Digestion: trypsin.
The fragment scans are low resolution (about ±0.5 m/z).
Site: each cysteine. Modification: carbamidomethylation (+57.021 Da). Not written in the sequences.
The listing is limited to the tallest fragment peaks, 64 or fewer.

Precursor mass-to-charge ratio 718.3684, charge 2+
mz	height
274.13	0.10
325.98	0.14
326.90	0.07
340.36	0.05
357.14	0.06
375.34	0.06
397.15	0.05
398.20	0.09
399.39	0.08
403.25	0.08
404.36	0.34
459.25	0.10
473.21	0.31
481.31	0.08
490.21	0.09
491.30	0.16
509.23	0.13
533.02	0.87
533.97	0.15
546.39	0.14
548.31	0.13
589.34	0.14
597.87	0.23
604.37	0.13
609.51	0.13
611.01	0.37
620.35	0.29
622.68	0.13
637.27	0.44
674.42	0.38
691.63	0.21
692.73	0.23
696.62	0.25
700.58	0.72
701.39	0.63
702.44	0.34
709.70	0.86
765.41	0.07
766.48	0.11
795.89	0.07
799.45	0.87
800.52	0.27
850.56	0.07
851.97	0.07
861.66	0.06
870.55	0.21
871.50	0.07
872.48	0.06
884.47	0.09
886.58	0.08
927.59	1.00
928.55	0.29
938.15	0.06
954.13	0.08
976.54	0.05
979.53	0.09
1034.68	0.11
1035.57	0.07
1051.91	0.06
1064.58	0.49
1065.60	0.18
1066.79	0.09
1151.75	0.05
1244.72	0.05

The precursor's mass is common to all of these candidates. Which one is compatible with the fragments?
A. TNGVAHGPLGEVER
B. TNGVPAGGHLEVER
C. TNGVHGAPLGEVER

It is C, TNGVHGAPLGEVER. Matching the b and y ions to the spectrum gives 8 for A, 4 for B and 11 for C.

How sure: firm
Peaks accounted for:
  403.25 y3
  481.31 a5
  491.30 b5-18
  509.23 b5
  533.02 y10^2+
  548.31 b6-18
  589.34 y5
  611.01 y12^2+
  620.35 b7-17
  637.27 b7
  702.44 y6
  709.70 precursor-18^2+
  799.45 y7
  800.52 y7 M+1
  870.55 y8
  871.50 y8 M+1
  886.58 b10-18
  927.59 y9
  928.55 y9 M+1
  1064.58 y10
  1065.60 y10 M+1
  1244.72 b13-17